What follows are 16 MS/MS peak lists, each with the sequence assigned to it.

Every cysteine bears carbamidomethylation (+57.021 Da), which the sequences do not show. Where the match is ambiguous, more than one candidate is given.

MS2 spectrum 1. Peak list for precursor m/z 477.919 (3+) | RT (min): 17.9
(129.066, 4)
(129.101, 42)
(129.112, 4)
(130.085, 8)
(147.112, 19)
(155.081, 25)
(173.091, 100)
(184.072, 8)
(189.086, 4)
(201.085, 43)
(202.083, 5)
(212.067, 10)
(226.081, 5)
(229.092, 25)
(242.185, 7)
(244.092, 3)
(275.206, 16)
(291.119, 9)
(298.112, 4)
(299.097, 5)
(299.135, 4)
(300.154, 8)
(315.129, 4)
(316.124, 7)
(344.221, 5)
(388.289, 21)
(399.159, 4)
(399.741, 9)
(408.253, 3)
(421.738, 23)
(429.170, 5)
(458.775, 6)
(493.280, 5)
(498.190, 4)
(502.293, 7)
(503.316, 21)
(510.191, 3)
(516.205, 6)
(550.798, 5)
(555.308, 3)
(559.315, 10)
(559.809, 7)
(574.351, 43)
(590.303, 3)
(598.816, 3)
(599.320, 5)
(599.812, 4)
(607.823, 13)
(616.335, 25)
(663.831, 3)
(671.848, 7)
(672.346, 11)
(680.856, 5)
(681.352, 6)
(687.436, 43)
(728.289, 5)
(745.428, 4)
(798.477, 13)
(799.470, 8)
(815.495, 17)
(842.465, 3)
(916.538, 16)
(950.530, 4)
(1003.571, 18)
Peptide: AENNSTQLADLKK
Confidence: near certain, 99%
Assignments: 129.10 y(1)-H2O | 130.09 y(1)-NH3 | 147.11 y(1) | 173.09 a(2) | 184.07 internal NS-H2O | 189.09 internal ST | 201.09 b(2) | 202.08 internal NS | 226.08 internal EN-H2O | 229.09 internal NN | 242.19 internal LK | 244.09 internal EN | 275.21 y(2) | 298.11 internal NNS-H2O | 300.15 internal LAD | 315.13 b(3) | 316.12 internal NNS | 344.22 y(6)++ | 388.29 y(3) | 399.74 y(7)-NH3++ | 408.25 y(7)++ | 429.17 b(4) | 458.78 y(8)++ | 493.28 y(9)-H2O++ | 498.19 b(5)-H2O | 502.29 y(9)++ | 503.32 y(4) | 516.21 b(5) | 550.80 y(10)-NH3++ | 559.32 y(10)++ | 574.35 y(5) | 607.82 y(11)-NH3++ | 616.34 y(11)++ | 671.85 y(12)-H2O++ | 672.35 y(12)-NH3++ | 680.86 y(12)++ | 681.35 y(12)++ iso1 | 687.44 y(6) | 728.29 b(7)-NH3 | 798.48 y(7)-NH3 | 815.50 y(7) | 916.54 y(8) | 1003.57 y(9)

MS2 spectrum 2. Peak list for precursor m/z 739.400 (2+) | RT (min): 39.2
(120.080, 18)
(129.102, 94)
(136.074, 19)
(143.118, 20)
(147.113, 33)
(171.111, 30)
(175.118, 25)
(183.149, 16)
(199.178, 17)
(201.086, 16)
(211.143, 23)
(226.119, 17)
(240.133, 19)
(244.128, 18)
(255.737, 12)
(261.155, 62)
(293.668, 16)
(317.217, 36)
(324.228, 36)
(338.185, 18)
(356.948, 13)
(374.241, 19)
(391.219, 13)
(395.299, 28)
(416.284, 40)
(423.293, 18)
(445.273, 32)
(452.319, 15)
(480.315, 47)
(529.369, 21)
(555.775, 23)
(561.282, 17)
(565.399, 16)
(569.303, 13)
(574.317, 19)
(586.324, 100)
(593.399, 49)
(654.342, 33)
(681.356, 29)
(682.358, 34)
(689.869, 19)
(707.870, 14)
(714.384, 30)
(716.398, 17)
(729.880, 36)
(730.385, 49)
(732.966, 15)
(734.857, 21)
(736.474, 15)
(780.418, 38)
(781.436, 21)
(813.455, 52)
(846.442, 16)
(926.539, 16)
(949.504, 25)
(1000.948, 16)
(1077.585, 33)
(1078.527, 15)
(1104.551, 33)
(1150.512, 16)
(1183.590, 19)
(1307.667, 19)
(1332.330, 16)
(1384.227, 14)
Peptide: VATEKDFLEAINK
Confidence: near certain, 99%
Assignments: 120.08 immonium F | 129.10 y(1)-H2O | 143.12 a(2) | 147.11 y(1) | 171.11 b(2) | 244.13 y(2)-NH3 | 261.16 y(2) | 374.24 y(3) | 445.27 y(4) | 574.32 y(5) | 654.34 y(11)++ | 681.36 y(12)-NH3++ | 689.87 y(12)++ | 730.39 precursor-H2O++ | 949.50 y(8) | 1077.59 y(9) | 1104.55 b(10) | 1307.67 y(11)

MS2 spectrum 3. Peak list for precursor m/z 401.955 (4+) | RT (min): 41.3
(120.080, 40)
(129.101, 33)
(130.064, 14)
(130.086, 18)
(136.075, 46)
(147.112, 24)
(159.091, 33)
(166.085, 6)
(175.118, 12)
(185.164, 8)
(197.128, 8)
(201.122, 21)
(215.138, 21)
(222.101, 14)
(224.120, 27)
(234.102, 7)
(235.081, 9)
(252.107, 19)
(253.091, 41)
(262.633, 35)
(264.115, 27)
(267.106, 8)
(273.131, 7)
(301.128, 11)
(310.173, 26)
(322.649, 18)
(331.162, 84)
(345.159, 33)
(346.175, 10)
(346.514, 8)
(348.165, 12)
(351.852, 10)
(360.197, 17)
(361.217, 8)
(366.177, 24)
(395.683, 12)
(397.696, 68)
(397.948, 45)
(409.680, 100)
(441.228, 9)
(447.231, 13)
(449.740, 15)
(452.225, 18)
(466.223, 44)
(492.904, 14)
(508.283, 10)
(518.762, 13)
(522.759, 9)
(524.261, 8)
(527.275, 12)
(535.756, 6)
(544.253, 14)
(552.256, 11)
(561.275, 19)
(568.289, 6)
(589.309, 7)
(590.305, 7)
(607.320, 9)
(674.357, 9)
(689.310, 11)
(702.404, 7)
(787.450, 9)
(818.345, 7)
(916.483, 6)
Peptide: HDLWHELINHYK
Confidence: near certain, 99%
Assignments: 129.10 y(1)-H2O | 130.09 y(1)-NH3 | 136.08 immonium Y | 147.11 y(1) | 159.09 immonium W | 224.12 y(3)++ | 235.08 b(2)-H2O | 252.11 internal NH | 253.09 b(2) | 267.11 internal HE | 273.13 internal HY-CO | 301.13 internal HY | 310.17 y(2) | 345.16 b(5)++ | 348.17 b(3)-H2O | 351.85 y(8)+++ | 366.18 b(3) | 397.70 precursor-NH3++++ | 397.95 precursor-NH3++++ iso1 | 409.68 b(6)++ | 447.23 y(3) | 449.74 y(7)-H2O++ | 466.22 b(7)++ | 518.76 y(8)-NH3++ | 522.76 b(8)++ | 524.26 a(4) | 527.28 y(8)++ | 544.25 y(4)-NH3 | 552.26 b(4) | 561.28 y(4) | 674.36 y(5) | 689.31 b(5) | 787.45 y(6) | 818.35 b(6) | 916.48 y(7)

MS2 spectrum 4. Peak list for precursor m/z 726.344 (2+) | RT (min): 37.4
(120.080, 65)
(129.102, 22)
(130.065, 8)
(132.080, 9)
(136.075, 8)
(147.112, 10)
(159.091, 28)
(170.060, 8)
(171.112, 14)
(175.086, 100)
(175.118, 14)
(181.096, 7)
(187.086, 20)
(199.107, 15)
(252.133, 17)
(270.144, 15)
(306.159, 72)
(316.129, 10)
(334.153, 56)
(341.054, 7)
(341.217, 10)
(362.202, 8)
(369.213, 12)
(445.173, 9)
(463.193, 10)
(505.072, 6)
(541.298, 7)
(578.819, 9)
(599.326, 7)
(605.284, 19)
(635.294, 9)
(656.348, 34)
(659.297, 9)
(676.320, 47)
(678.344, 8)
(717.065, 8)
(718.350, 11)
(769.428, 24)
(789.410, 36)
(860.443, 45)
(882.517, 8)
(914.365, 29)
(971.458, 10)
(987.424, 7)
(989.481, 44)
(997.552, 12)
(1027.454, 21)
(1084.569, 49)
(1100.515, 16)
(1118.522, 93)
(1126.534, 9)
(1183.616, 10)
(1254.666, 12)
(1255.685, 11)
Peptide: FWEEALANENTK
Confidence: near certain, 99%
Assignments: 120.08 immonium F | 129.10 y(1)-H2O | 147.11 y(1) | 159.09 immonium W | 306.16 a(2) | 316.13 internal WE | 334.15 b(2) | 362.20 y(3) | 463.19 b(3) | 605.28 y(5) | 659.30 y(6)-NH3 | 676.32 y(6) | 789.41 y(7) | 860.44 y(8) | 989.48 y(9) | 1100.52 y(10)-H2O | 1118.52 y(10)

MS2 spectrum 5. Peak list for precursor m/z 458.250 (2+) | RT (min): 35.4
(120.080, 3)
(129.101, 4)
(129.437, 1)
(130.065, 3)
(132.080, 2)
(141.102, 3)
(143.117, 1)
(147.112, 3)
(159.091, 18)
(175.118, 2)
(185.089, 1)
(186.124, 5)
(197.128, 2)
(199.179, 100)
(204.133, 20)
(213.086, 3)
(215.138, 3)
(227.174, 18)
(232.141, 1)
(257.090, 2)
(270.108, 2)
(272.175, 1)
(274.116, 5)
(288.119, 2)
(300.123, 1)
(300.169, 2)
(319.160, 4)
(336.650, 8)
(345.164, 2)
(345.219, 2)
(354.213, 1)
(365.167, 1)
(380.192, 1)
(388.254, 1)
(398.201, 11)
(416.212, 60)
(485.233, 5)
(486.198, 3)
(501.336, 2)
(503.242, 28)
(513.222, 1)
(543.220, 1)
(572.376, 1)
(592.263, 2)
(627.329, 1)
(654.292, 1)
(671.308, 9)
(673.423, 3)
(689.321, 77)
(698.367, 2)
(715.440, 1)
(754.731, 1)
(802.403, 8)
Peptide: LIWSPDGK
Confidence: near certain, 99%
Assignments: 129.10 y(1)-H2O | 147.11 y(1) | 159.09 immonium W | 185.09 internal SP | 186.12 y(2)-H2O | 199.18 a(2) | 204.13 y(2) | 213.09 internal PD | 227.17 b(2) | 270.11 internal PDG | 272.18 internal IW-CO | 274.12 internal WS | 300.17 internal IW | 319.16 y(3) | 336.65 y(6)-NH3++ | 345.16 y(6)++ | 398.20 y(4)-H2O | 416.21 y(4) | 485.23 y(5)-H2O | 486.20 internal WSPD | 503.24 y(5) | 671.31 y(6)-H2O | 689.32 y(6) | 802.40 y(7)

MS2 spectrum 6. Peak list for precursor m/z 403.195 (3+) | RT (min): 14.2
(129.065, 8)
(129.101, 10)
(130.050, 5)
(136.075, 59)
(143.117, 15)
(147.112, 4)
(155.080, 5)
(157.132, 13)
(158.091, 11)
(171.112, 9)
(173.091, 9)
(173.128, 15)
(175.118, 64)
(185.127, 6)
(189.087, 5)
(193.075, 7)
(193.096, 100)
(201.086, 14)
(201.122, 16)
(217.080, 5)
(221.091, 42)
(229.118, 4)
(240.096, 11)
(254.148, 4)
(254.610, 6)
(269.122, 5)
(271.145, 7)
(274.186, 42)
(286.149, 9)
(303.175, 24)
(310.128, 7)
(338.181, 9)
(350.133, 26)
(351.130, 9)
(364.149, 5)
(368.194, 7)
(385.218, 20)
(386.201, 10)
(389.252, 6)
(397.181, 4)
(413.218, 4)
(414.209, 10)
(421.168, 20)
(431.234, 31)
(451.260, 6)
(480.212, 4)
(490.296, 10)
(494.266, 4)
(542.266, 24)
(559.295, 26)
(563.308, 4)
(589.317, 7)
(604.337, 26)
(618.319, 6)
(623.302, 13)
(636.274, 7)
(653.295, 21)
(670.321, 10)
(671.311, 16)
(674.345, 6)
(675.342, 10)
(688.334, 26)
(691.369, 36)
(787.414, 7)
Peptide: GYEAVEQQQR
Confidence: near certain, 99%
Assignments: 136.08 immonium Y | 143.12 internal AV-CO | 158.09 y(1)-NH3 | 171.11 internal AV | 173.09 internal EA-CO | 175.12 y(1) | 193.10 a(2) | 201.09 internal EA | 201.12 internal VE-CO | 221.09 b(2) | 229.12 internal VE | 286.15 y(2)-NH3 | 303.18 y(2) | 350.13 b(3) | 364.15 internal YEA | 414.21 y(3)-NH3 | 421.17 b(4) | 431.23 y(3) | 542.27 y(4)-NH3 | 559.30 y(4) | 670.32 y(5)-H2O | 671.31 y(5)-NH3 | 688.33 y(5)

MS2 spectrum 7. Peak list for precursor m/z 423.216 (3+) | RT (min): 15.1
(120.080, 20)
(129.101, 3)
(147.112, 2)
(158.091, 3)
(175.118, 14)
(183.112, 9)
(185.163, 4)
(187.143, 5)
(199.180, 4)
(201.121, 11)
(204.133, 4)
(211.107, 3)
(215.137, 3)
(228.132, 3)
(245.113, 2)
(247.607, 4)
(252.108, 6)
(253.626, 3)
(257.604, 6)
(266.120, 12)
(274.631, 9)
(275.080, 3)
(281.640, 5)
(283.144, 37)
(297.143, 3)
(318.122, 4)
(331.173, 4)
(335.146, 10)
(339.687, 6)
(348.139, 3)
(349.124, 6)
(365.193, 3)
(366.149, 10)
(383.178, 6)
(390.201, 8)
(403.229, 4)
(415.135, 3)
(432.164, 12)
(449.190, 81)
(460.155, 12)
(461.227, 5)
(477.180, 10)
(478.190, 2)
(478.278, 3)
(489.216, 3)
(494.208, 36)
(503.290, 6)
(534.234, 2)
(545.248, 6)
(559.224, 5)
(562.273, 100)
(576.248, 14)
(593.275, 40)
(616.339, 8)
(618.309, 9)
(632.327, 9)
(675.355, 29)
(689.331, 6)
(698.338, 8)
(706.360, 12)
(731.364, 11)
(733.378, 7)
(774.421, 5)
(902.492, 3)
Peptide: NNHQVLINCR
Confidence: near certain, 99%
Assignments: 158.09 y(1)-NH3 | 175.12 y(1) | 228.13 internal QV | 247.61 b(4)++ | 252.11 internal NH | 275.08 internal NC | 281.64 y(4)++ | 297.14 b(5)++ | 318.12 y(2)-NH3 | 335.15 y(2) | 348.14 b(3)-H2O | 349.12 b(3)-NH3 | 365.19 internal HQV | 366.15 b(3) | 432.16 y(3)-NH3 | 449.19 y(3) | 477.18 b(4)-NH3 | 478.28 internal HQVL | 494.21 b(4) | 545.25 y(4)-NH3 | 562.27 y(4) | 576.25 b(5)-NH3 | 593.28 b(5) | 675.36 y(5) | 689.33 b(6)-NH3 | 706.36 b(6) | 774.42 y(6)

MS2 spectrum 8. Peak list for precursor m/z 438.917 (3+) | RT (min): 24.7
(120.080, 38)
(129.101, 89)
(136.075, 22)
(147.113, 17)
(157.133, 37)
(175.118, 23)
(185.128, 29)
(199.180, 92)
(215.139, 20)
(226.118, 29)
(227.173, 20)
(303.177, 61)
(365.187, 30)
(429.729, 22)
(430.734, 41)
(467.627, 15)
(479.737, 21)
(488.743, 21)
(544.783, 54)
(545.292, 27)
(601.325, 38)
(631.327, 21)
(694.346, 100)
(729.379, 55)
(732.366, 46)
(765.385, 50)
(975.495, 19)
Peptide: LLLDKTNVDQR
Confidence: near certain, 99%
Assignments: 175.12 y(1) | 199.18 a(2) | 227.17 b(2) | 303.18 y(2) | 430.73 y(7)++ | 479.74 y(8)-NH3++ | 544.78 y(9)++ | 601.33 y(10)++ | 631.33 y(5) | 732.37 y(6) | 975.50 y(8)

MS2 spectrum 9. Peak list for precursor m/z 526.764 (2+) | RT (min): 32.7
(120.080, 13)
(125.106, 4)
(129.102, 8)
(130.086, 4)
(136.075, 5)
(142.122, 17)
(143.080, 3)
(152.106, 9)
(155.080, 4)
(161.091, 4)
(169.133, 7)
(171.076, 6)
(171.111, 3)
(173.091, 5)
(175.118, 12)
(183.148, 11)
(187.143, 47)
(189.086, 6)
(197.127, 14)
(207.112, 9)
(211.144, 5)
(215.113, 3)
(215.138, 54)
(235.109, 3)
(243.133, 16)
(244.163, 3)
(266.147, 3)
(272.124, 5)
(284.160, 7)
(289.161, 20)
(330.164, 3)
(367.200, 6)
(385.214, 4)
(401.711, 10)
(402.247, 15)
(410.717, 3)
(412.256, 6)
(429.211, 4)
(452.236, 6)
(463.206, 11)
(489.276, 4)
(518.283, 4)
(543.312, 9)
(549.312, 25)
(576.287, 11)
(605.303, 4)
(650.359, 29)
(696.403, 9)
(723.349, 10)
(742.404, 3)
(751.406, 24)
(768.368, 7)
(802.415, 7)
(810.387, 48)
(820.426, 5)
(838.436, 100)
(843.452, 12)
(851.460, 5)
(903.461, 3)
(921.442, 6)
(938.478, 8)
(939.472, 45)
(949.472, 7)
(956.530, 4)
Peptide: IESFLCQR
Confidence: near certain, 98%
Assignments: 120.08 immonium F | 175.12 y(1) | 215.14 a(2) | 243.13 b(2) | 330.16 b(3) | 463.21 y(3) | 576.29 y(4) | 723.35 y(5) | 810.39 y(6)

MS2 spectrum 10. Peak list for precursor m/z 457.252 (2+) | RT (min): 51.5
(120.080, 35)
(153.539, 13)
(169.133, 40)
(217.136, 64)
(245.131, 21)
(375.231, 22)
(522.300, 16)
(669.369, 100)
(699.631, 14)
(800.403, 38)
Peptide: IMFFLSR
Confidence: near certain, 99%
Assignments: 120.08 immonium F | 217.14 a(2) | 245.13 b(2) | 375.23 y(3) | 522.30 y(4) | 669.37 y(5) | 800.40 y(6)

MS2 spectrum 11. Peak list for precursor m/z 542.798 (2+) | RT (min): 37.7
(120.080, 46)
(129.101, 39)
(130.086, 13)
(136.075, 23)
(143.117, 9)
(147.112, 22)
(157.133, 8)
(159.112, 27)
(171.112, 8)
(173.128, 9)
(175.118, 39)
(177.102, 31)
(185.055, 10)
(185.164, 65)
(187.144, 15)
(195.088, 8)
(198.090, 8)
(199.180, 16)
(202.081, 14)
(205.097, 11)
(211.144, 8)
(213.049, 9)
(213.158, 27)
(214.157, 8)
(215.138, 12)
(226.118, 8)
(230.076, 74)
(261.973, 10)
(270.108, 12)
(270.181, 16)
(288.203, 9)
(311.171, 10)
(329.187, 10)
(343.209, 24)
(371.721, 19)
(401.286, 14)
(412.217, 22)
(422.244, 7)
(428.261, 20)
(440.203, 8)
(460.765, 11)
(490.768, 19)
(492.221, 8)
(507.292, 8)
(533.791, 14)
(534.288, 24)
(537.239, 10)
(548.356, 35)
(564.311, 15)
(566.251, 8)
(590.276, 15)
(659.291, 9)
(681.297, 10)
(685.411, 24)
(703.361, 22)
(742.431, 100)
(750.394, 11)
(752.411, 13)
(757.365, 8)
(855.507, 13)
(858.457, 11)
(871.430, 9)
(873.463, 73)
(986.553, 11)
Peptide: DNIGHFILR
Confidence: near certain, 99%
Assignments: 120.08 immonium F | 175.12 y(1) | 202.08 a(2) | 213.05 b(2)-NH3 | 230.08 b(2) | 288.20 y(2) | 343.21 y(5)++ | 371.72 y(6)++ | 401.29 y(3) | 428.26 y(7)++ | 533.79 precursor-H2O++ | 534.29 precursor-NH3++ | 537.24 b(5) | 548.36 y(4) | 685.41 y(5) | 742.43 y(6) | 855.51 y(7)

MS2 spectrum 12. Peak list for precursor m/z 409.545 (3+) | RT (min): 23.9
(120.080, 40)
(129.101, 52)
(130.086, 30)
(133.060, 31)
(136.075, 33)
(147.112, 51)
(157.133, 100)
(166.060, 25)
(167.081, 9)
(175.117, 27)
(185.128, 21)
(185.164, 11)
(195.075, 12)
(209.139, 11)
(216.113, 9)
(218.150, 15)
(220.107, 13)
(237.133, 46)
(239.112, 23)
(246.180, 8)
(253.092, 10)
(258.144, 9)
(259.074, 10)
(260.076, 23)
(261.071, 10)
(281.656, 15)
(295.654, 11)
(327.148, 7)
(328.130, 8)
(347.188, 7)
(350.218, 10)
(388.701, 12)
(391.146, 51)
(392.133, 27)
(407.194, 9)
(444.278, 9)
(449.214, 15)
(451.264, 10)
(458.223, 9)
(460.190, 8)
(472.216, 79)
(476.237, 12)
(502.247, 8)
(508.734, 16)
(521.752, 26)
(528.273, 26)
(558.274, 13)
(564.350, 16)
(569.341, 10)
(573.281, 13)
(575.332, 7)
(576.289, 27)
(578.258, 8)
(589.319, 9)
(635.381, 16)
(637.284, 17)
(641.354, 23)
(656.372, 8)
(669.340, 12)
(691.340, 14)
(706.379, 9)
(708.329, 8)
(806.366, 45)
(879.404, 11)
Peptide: AIVHDLECAAK
Confidence: near certain, 99%
Assignments: 129.10 y(1)-H2O | 130.09 y(1)-NH3 | 147.11 y(1) | 157.13 a(2) | 185.13 b(2) | 218.15 y(2) | 350.22 internal IVH | 449.21 y(4) | 472.22 y(8)++ | 521.75 y(9)++ | 578.26 y(5) | 691.34 y(6) | 806.37 y(7)

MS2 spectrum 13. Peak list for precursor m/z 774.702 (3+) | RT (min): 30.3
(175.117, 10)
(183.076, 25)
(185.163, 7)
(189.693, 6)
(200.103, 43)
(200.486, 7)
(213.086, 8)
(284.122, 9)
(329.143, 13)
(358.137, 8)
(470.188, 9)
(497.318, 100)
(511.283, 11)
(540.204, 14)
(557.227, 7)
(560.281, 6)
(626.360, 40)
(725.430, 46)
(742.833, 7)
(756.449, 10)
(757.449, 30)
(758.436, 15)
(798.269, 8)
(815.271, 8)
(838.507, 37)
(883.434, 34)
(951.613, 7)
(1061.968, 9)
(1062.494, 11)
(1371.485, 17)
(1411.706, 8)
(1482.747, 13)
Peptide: AQEGGNPDAADDDDIIVEPPKR
Confidence: near certain, 99%
Assignments: 175.12 y(1) | 183.08 b(2)-NH3 | 200.10 b(2) | 213.09 internal PD | 284.12 internal PDA | 329.14 b(3) | 358.14 internal EGGN | 470.19 internal PDAAD | 497.32 y(4) | 540.20 b(6)-NH3 | 557.23 b(6) | 626.36 y(5) | 725.43 y(6) | 838.51 y(7) | 883.43 y(16)++ | 951.61 y(8) | 1371.49 b(14) | 1411.71 y(12) | 1482.75 y(13)

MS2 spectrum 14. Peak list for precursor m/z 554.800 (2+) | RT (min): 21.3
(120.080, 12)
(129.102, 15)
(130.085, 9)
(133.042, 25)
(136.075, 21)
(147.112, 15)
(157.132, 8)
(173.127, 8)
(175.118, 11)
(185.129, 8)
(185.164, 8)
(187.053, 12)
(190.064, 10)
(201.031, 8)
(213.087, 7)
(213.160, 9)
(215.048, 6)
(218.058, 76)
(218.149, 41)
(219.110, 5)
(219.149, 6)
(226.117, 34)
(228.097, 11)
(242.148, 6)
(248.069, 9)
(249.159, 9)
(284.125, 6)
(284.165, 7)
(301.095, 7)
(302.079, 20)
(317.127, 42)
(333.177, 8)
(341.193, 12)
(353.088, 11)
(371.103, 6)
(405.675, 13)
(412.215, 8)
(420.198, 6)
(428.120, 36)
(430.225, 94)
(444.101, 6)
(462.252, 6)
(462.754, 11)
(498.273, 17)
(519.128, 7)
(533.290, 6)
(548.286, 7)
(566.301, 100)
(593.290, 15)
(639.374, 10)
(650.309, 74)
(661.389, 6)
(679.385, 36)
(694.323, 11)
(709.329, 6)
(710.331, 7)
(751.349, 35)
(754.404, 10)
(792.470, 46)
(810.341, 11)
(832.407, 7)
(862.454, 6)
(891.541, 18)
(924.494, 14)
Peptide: GCVLLPQGHK
Confidence: near certain, 99%
Assignments: 129.10 y(1)-H2O | 130.09 y(1)-NH3 | 133.04 immonium C(cam) | 147.11 y(1) | 190.06 a(2) | 218.06 b(2) | 317.13 b(3) | 341.19 y(3) | 420.20 internal PQGH | 566.30 y(5) | 679.39 y(6) | 792.47 y(7) | 891.54 y(8)

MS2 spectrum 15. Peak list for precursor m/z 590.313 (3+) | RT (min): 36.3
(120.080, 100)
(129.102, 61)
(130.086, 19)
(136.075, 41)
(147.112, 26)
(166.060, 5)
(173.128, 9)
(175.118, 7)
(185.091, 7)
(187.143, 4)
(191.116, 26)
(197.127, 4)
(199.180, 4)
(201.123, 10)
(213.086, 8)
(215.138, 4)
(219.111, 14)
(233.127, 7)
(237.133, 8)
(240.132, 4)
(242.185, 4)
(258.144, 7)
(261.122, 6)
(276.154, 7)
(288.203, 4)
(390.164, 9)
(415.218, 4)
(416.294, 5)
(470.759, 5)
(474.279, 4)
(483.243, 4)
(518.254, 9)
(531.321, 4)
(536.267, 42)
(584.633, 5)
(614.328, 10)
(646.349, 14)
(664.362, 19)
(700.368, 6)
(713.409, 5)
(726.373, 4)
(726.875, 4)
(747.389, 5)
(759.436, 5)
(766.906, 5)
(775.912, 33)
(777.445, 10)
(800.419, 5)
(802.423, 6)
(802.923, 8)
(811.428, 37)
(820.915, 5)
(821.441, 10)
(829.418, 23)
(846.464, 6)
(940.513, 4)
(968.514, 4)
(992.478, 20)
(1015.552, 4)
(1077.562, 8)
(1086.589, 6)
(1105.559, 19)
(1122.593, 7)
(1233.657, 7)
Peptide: FAVRPEEYIKPYEK
Confidence: near certain, 99%
Assignments: 120.08 immonium F | 129.10 y(1)-H2O | 130.09 y(1)-NH3 | 136.08 immonium Y | 147.11 y(1) | 191.12 a(2) | 219.11 b(2) | 233.13 internal PY-CO | 242.19 internal IK | 258.14 y(2)-H2O | 261.12 internal PY | 276.15 y(2) | 390.16 internal PYE | 470.76 y(7)++ | 474.28 b(4) | 518.25 y(4)-H2O | 536.27 y(4) | 584.63 precursor-NH3+++ | 646.35 y(5)-H2O | 664.36 y(5) | 700.37 b(6) | 726.37 y(11)++ | 726.88 y(11)++ iso1 | 747.39 b(12)++ | 759.44 y(6)-H2O | 766.91 y(12)-H2O++ | 775.91 y(12)++ | 777.45 y(6) | 802.42 y(13)-H2O++ | 802.92 y(13)-NH3++ | 811.43 y(13)++ | 829.42 b(7) | 940.51 y(7) | 992.48 b(8) | 1077.56 a(9) | 1105.56 b(9) | 1233.66 b(10)

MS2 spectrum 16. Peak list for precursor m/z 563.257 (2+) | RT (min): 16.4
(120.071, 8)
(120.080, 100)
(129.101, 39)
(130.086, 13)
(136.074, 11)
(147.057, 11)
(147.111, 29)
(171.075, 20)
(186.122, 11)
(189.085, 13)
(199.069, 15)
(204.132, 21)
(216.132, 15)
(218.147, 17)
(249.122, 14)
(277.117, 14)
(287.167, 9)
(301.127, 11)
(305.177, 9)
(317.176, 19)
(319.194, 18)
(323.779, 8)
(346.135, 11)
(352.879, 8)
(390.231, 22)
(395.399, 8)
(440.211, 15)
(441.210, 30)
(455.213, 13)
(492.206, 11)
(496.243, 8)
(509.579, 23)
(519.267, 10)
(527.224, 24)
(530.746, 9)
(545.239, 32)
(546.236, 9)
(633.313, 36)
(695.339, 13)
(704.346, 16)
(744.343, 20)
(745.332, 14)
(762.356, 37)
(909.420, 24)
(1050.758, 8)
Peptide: ESFENEATAK
Confidence: near certain, 99%
Assignments: 120.08 immonium F | 129.10 y(1)-H2O | 130.09 y(1)-NH3 | 147.11 y(1) | 189.09 a(2) | 199.07 b(2)-H2O | 218.15 y(2) | 249.12 internal FE-CO | 277.12 internal FE | 319.19 y(3) | 346.14 b(3)-H2O | 390.23 y(4) | 455.21 y(8)++ | 519.27 y(5) | 633.31 y(6) | 744.34 y(7)-H2O | 745.33 y(7)-NH3 | 762.36 y(7) | 909.42 y(8)

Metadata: Source species: Caenorhabditis elegans. Embryo extracts incubated with GFP-Trap beads, washed, boiled in SDS buffer, SDS-PAGE and in-gel digestion; nanoLC (C18, 73-min gradient) on Orbitrap Exploris 480 with FAIMS Pro (CV -45/-65), DDA, label-free quantification. The sample: material: embryos; treatment: heat stress (26 °C); extract: GFP-Trap immunoprecipitation. The peptides result from digestion with trypsin. The measurements used Orbitrap Exploris 480 as the mass spectrometer and HCD for fragmentation.